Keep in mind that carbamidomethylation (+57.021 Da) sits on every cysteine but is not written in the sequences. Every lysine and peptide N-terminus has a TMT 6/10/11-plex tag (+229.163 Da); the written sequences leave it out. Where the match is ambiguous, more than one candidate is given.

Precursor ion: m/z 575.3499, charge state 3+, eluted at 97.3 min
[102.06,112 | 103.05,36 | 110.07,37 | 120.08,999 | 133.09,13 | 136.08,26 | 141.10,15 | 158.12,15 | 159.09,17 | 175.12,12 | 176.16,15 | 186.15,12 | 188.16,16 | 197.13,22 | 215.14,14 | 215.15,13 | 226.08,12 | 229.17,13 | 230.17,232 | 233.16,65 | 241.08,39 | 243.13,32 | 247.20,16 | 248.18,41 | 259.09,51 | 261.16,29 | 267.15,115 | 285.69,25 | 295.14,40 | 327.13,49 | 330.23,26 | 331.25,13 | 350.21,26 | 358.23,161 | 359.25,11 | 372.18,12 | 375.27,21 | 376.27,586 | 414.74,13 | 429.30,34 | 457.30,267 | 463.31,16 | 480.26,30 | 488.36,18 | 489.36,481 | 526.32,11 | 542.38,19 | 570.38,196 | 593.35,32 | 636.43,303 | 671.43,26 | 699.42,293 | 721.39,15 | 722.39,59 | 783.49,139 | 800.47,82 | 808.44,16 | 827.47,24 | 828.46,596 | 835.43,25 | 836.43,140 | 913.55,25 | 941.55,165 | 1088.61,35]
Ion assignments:
376.27	y1 +K
489.36	y2 +L
636.43	y3 +F
783.49	y4 +F
358.23	b1 +Q
457.30	b2 +V
570.38	b3 +L
699.42	b4 +E
828.46	b5 +E
941.55	b6 +I
1088.61	b7 +F
359.25	y1-NH3
330.23	a1
429.30	a2
542.38	a3
671.43	a4
800.47	a5
913.55	a6
215.14	internal LE-CO
233.16	internal IF-CO
241.08	internal EE-H2O
243.13	internal LE
259.09	internal EE
261.16	internal IF
267.15	internal FF-CO
295.14	internal FF
372.18	internal LEE
102.06	E immonium
120.08	F immonium
230.17	whole tag
Interpretation: QVLEEIFFLK, 0.99
Modifications: only the fixed ones
Formula: C78[13C]8H136N14[15N]2O20
Matched intensity: 86%
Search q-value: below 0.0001
Measured neutral mass: 1723.028 Da
Residues whose order the peaks leave open: none

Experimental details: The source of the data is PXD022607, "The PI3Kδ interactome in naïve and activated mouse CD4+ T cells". Sample species: Mus musculus. The sample: material: CD4+ T cell blasts; extract: streptavidin affinity purification; mixed: p110δ-AviTag vs control pull-down, unstimulated vs TCR-stimulated. Protease: trypsin. Fragmentation: HCD; instrument: Q Exactive Plus.